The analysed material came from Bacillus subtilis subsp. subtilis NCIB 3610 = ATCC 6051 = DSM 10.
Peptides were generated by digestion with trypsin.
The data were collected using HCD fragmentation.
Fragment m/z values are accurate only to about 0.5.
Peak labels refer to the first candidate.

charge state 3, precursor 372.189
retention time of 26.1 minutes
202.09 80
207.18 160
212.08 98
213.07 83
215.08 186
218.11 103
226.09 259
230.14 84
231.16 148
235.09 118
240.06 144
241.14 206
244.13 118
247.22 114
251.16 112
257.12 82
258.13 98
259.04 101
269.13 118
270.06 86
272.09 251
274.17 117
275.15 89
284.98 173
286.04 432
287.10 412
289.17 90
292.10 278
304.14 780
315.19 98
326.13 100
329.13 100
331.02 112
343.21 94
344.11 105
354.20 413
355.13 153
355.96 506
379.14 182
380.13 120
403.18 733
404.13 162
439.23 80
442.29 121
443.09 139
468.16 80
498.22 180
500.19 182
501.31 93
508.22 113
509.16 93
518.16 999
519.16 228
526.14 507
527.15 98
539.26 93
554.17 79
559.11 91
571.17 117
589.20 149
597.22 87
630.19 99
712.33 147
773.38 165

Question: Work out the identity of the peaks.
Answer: 202.09 -> y3++, 292.10 -> b2, 304.14 -> y2, 379.14 -> b3, 403.18 -> y3, 404.13 -> y3 isotope, 508.22 -> b4-H2O, 518.16 -> y4, 519.16 -> y4 isotope, 526.14 -> b4, 527.15 -> b4 isotope, 589.20 -> y5, 597.22 -> b5, 712.33 -> b6

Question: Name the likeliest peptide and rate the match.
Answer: KYSFADVER
Confidence: almost certain, 99%